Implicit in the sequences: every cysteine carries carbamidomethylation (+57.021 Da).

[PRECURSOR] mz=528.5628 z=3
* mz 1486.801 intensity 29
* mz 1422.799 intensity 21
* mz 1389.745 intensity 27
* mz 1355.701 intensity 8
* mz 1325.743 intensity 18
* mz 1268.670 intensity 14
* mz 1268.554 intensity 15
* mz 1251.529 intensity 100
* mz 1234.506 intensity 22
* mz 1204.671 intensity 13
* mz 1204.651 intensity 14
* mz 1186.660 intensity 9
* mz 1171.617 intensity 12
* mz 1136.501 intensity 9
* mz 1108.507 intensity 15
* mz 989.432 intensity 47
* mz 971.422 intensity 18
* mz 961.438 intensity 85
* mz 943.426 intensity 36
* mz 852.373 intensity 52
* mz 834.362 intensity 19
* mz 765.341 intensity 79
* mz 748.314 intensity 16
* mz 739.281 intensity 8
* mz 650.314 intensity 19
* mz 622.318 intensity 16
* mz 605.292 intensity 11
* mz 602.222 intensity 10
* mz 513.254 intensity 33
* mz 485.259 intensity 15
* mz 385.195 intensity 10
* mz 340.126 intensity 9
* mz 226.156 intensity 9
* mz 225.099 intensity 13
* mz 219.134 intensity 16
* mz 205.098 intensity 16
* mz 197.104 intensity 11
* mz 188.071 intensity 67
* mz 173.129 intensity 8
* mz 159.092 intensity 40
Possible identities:
1. RNNQHDSHFDQW	high, 99%
Formula: C67H90N24O22; Calculated monoisotopic mass: 1582.6662 Da; Backbone bonds with an ion: 9 of 11; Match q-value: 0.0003; Protein: Nucleolar protein dao-5 (dao-5, Q9XVS4); Protein's organism: Caenorhabditis elegans; Measured neutral mass: 1582.667 Da
Identified fragments: y1 at 205.098 | b3 at 385.195 | b4 at 513.254 | b5 at 650.314 | b6 at 765.341 | b7 at 852.373 | b8 at 989.432 | b9 at 1136.501 | b10 at 1251.529 | b6-NH3 at 748.314 | b7-H2O at 834.362 | b8-H2O at 971.422 | b10-NH3 at 1234.506 | a4 at 485.259 | a5 at 622.318 | a8 at 961.438 | a9 at 1108.507 | int SH-CO at 197.104 | int SH at 225.099 | int HDS at 340.126 | imm. W at 159.092

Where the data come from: This sample is of Caenorhabditis elegans origin. Experimental condition: strain: syp-4::ha(ie29); gfp::cosa-1(meIs8); genotype: HA-tagged SYP-4, GFP-tagged COSA-1; material: meiotic nuclei from germline; time: young adult (48 hours after L1); medium: peptone-enriched nematode growth medium with E. coli OP50; treatment: bait: anti-HA antibody (SYP-4::HA); extract: anti-HA immunoprecipitation, in-gel digestion. Digestion: chymotrypsin.